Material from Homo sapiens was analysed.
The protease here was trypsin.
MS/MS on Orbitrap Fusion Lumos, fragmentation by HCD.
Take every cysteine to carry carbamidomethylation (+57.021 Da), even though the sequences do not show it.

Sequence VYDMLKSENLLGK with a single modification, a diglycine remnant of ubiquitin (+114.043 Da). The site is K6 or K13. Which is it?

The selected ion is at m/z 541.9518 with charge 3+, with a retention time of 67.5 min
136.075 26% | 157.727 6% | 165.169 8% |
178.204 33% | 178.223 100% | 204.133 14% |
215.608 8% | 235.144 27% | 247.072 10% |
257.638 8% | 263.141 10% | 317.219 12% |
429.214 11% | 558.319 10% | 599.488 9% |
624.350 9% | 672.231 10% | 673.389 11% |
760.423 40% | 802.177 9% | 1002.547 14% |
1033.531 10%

The ions y2 at 204.133, y3 at 317.219 and y7 at 760.423 fit K6 and not K13. The site is K6, that is, VYDMLK(+114.04)SENLLGK.

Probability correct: 0.99
Fragment ions: 760.423: y7 | 235.144: a2 | 136.075: immonium Y | 204.133: y2 | 1002.547: y8 | 317.219: y3 | 673.389: y6 | 263.141: b2 | 558.319: y9²⁺